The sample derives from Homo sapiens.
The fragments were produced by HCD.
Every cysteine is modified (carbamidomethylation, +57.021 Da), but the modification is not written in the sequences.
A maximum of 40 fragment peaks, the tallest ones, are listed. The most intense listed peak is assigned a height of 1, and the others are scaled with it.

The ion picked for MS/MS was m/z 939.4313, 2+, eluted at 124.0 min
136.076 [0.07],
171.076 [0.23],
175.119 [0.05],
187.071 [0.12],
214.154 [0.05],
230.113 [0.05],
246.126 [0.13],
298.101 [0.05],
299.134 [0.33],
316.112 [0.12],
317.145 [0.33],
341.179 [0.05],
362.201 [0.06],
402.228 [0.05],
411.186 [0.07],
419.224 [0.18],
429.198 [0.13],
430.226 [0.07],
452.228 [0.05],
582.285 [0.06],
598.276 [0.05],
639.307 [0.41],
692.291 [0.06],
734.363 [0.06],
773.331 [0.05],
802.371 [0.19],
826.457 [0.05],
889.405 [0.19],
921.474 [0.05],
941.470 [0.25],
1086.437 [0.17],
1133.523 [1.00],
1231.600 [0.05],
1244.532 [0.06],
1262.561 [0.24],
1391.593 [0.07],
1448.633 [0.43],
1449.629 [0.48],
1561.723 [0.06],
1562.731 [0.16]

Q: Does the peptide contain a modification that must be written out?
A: Modifications to report: none.

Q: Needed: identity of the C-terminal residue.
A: K = lysine.

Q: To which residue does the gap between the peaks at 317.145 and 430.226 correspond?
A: It works out to 113.081, which fits leucine or isoleucine (L/I) (residue mass 113.084).

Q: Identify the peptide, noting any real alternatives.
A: {"STQLGEEPFSYGYGGTGK": "almost certain"}

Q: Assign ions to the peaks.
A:
136.076: imm(Y)
171.076: b2-H2O+
187.071: internal GE
230.113: internal TQ
298.101: internal GEE-H2O
299.134: b3-H2O+
316.112: internal GEE
317.145: b3+
362.201: y4+
419.224: y5+
429.198: internal LGEE
430.226: b4+
582.285: y6+
598.276: b6-H2O+
639.307: y7+
802.371: y8+
889.405: y9+
1133.523: y11+
1262.561: y12+
1391.593: y13+
1448.633: y14+
1449.629: y14+ isotope
1561.723: y15+

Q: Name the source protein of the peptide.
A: Heterogeneous nuclear ribonucleoprotein U-like protein 1 (HNRNPUL1, Q9BUJ2), residues 292 to 309.

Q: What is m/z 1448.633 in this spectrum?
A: m/z 1448.633 is identified as y14+, representing the last 14 residues (GEEPFSYGYGGTGK), charge 1+.